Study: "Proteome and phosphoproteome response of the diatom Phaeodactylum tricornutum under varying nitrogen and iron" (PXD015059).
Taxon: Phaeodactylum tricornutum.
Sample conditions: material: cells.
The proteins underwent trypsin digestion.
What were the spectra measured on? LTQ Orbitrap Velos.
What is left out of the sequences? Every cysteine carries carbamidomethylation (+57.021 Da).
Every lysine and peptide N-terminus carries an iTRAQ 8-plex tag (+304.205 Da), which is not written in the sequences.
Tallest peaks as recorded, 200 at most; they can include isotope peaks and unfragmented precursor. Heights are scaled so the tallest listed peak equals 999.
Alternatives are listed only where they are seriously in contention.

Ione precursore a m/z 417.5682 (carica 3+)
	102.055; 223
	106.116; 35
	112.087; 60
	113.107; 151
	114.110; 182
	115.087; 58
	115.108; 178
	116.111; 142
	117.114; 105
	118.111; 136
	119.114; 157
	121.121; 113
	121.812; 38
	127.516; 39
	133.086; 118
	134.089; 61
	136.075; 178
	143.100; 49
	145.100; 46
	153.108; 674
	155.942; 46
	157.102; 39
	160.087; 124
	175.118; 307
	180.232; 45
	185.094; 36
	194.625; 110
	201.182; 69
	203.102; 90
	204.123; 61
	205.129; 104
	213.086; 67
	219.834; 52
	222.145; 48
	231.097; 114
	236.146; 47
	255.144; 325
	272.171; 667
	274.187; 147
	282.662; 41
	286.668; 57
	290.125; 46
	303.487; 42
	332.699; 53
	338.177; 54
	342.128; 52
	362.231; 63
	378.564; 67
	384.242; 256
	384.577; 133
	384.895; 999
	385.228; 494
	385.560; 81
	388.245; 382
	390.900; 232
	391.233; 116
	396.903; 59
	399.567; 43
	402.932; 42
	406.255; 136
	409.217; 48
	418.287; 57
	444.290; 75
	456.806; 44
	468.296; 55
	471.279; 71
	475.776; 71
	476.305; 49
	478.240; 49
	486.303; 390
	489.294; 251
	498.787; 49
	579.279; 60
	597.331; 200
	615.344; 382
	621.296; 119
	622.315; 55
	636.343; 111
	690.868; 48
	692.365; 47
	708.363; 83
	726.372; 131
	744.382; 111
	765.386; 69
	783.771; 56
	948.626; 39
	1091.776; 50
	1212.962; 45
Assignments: imm E at 102.055 | imm R-NH3 at 112.087 | tag reporter at 113.107 | tag reporter at 114.110 | tag reporter at 115.108 | tag reporter at 116.111 | tag reporter at 117.114 | tag reporter at 118.111 | tag reporter at 119.114 | tag reporter at 121.121 | y1 at 175.118 | y2-NH3 at 255.144 | y2 at 272.171 | b1 at 406.255 | y4-H2O at 468.296 | y4 at 486.303 | b2-H2O at 489.294 | y5-H2O at 597.331 | y5 at 615.344 | b3 at 636.343 | y6-H2O at 726.372 | y6 at 744.382 | b4 at 765.386
Assignment: TTEETIPR (confidence 0.99)
Modifications: only the fixed ones; Backbone bonds with an ion: 6 of 7; Protein match: Uncharacterized protein (PTTT1_LOCUS37588, A0A8J9X4X0); Location: 141-148; Organism: Phaeodactylum tricornutum; Order taken from the database: T5-I6